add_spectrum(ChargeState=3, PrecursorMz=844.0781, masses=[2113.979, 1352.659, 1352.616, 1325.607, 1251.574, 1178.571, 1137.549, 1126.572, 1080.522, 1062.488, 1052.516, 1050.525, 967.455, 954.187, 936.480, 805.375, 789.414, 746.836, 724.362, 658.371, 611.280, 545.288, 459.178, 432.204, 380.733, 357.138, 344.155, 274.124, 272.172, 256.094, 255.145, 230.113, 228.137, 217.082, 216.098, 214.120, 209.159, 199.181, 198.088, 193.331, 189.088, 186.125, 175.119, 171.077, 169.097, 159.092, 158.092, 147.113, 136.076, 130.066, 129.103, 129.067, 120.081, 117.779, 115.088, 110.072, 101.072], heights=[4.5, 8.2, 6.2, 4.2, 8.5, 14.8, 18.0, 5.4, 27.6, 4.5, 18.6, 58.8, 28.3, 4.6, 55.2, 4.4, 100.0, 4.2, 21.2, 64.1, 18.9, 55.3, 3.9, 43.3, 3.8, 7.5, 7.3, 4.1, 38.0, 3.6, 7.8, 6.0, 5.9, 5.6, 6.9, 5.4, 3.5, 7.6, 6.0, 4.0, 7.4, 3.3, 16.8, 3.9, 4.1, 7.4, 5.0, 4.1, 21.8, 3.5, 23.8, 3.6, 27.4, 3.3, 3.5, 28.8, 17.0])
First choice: DTGTVHLNELGNTQNFMLLC[Carbamidomethyl]PR (confident, 99%)
Explained intensity: 80%; Cleavages seen: 15 of 21; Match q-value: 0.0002; Protein match: Pre-rRNA-processing protein TSR1 homolog (TSR1, Q2NL82); Taxon: Homo sapiens; Observed mass: 2529.212 Da; Order taken from the database: D1-T2, G3-H6, N8-E9, N12-T13
Fragment assignments:
ion	m/z
y1	175.12
y2	272.17
y3	432.20
y4	545.29
y5	658.37
y6	789.41
y7	936.48
y8	1050.53
y9	1178.57
b2	217.08
b6	611.28
b7	724.36
b9	967.46
b10	1080.52
b11	1137.55
b13	1352.66
y1-NH3	158.09
y2-NH3	255.15
b3-H2O	256.09
b4-H2O	357.14
a2	189.09
int NT-H2O	198.09
int NT	216.10
int LN	228.14
int TQ	230.11
int LC[Carbamidomethyl]	274.12
int NTQ	344.16
imm. Q	101.07
imm. H	110.07
imm. F	120.08

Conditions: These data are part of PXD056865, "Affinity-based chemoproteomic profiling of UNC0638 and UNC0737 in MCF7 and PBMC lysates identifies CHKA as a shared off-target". Taxon: Homo sapiens. Recorded for this sample: strain: MCF7; material: whole cell lysate; extract: affinity pull-down on immobilised UNC0965 (biotinylated UNC0638). Cleavage enzyme: trypsin. The instrument used was Q Exactive. The peak lists were processed by MaxQuant, which moves fragments of known charge to their 1+ m/z.